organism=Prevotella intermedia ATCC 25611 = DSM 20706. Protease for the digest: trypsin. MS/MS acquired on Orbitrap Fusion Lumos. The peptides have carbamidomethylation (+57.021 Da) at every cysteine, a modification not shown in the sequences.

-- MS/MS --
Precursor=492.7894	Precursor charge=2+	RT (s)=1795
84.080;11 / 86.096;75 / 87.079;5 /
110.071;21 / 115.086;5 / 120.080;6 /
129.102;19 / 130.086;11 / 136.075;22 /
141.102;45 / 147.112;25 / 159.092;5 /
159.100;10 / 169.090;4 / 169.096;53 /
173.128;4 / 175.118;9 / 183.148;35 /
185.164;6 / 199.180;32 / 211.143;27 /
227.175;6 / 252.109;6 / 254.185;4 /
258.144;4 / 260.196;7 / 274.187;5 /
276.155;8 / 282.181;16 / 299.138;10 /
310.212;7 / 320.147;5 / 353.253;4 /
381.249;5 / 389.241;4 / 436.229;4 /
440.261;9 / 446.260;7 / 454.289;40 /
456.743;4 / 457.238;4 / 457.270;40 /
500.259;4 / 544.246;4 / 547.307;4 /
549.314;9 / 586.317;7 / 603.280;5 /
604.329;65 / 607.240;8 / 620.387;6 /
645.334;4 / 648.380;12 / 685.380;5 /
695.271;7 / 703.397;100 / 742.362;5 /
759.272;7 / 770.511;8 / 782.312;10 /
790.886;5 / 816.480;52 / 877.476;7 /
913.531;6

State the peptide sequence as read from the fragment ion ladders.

Neutral mass 983.564 Da (precursor m/z 492.7894, 2+).

In the y series, reading runs from the C-terminus and begins at water plus a proton (19.018):
y1 147.112: +128.094 = K
y2 276.155: +129.043 = E
y3 389.241: +113.086 = L/I
y4 446.260: +57.019 = G
y5 547.307: +101.047 = T
y6 604.329: +57.022 = G
y7 703.397: +99.068 = V
y8 816.480: +113.083 = L/I
y9 913.531: +97.051 = P
Delta mass, final y ion to intact peptide (MH+): 71.04 = A

From a start of one proton (1.007), the b ions read from the N-terminal end:
b2 169.096: +168.089 = a gap, perhaps A + P
b3 282.181: +113.085 = L/I
b4 381.249: +99.068 = V

The spectrum is assigned to APIVGTGLEK, calculated mass 983.565 Da. Telling L from I takes more than these masses.

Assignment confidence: high, 99%
Peak annotations:
- imm K-NH3, 84.080
- imm L/I, 86.096
- y1-H2O, 129.102
- y1-NH3, 130.086
- a2, 141.102
- y1, 147.112
- b2, 169.096
- int PI-CO, 183.148
- int PI, 211.143
- a3, 254.185
- y2-H2O, 258.144
- y2, 276.155
- b3, 282.181
- int PIV, 310.212
- a4, 353.253
- b4, 381.249
- y3, 389.241
- y4, 446.260
- y9++, 457.270
- y5, 547.307
- y6-H2O, 586.317
- y6, 604.329
- y7-H2O, 685.380
- y7, 703.397
- y8, 816.480
- y9, 913.531